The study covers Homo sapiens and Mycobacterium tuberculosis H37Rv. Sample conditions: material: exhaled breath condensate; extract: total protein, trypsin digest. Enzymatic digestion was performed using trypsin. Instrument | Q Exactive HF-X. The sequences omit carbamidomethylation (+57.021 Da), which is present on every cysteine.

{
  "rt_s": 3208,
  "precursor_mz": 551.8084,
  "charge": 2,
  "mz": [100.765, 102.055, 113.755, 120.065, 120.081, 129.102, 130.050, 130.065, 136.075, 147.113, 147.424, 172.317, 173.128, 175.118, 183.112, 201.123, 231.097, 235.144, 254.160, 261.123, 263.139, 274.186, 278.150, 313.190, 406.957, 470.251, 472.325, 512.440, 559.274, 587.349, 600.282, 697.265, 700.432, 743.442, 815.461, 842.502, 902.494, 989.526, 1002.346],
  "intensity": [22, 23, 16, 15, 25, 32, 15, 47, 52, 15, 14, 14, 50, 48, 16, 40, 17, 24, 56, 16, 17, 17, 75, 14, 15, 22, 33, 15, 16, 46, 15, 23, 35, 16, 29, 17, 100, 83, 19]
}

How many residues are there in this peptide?
10 residues.

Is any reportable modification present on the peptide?
The answer is no.

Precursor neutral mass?
Taking the proton mass 1.00728 off the m/z and then multiplying by 2 gives 1101.602 Da.

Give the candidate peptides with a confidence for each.
LSSDLDALLR
ID confidence: near certain, 99%

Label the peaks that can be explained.
175.118 is y1; 472.325 is y4; 587.349 is y5; 700.432 is y6; 815.461 is y7; 902.494 is y8; 989.526 is y9; 201.123 is b2; 183.112 is b2-H2O; 173.128 is a2